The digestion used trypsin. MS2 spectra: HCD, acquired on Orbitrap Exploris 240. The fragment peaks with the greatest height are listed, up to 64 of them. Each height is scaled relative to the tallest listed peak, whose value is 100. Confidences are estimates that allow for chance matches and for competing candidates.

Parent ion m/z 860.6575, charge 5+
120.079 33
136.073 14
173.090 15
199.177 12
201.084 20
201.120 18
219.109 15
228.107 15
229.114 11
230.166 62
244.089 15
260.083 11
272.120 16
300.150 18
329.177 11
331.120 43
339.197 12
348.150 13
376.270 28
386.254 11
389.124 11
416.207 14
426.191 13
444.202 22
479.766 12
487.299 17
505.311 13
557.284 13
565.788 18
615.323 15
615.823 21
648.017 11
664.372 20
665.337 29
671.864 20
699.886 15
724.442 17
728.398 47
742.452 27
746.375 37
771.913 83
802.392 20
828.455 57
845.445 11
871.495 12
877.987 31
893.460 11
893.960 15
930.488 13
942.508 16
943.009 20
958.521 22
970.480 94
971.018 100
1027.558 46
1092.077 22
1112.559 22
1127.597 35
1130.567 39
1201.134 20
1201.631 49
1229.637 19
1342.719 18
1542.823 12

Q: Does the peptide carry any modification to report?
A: Yes, it carries a TMT 6/10/11-plex tag on K5, a TMT 6/10/11-plex tag on K29, carbamidomethylation on C33 and a TMT 6/10/11-plex tag on K35.

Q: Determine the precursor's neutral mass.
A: 4298.251 Da, found by subtracting 1.00728 from the m/z and multiplying the difference by 5.

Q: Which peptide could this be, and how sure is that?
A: EAALK[TMT6plex]ESGDVLLSGADIFAELGEVISGAK[TMT6plex]PAHC[Carbamidomethyl]EK[TMT6plex] (very high, 99%)

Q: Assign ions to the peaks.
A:
m/z 120.079: imm(F)
m/z 173.090: a2
m/z 201.084: b2
m/z 201.120: internal LS
m/z 219.109: internal FA
m/z 229.114: internal DI
m/z 230.166: cleaved tag
m/z 244.089: internal GAD
m/z 260.083: internal SGD
m/z 272.120: b3
m/z 300.150: internal ADI
m/z 329.177: internal LSGA
m/z 331.120: internal SGAD
m/z 348.150: internal FAE
m/z 376.270: y1
m/z 389.124: internal ESGD
m/z 479.766: b7++
m/z 487.299: y2-H2O
m/z 505.311: y2
m/z 565.788: b9++
m/z 615.323: b10++
m/z 615.823: b10++ M+1
m/z 664.372: y7++
m/z 665.337: y3
m/z 671.864: b11++
m/z 699.886: y8++
m/z 724.442: b5-H2O
m/z 728.398: y9++
m/z 742.452: b5
m/z 771.913: y10++
m/z 802.392: y4
m/z 828.455: y11++
m/z 871.495: b6
m/z 877.987: y12++
m/z 893.460: b16++
m/z 893.960: b16++ M+1
m/z 942.508: y13++
m/z 943.009: y13++ M+1
m/z 958.521: b7
m/z 970.480: y6
m/z 971.018: y14++
m/z 1027.558: y15++
m/z 1092.077: y16++
m/z 1112.559: b9-H2O
m/z 1127.597: y17++
m/z 1130.567: b9
m/z 1201.134: y18++
m/z 1201.631: y18++ M+1
m/z 1229.637: b10
m/z 1342.719: b11
m/z 1542.823: y10

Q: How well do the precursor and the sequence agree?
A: Using the theoretical m/z of 860.6688, one obtains an error of -13.1 ppm.

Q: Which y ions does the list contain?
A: y1, y2, y3, y4, y6, y7, y8, y9, y10, y11, y12, y13, y14, y15, y16, y17 and y18.

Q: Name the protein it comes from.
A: Ketimine reductase mu-crystallin (Crym, O54983), residues 251 to 285.

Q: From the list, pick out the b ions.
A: b2, b3, b5, b6, b7, b9, b10, b11 and b16.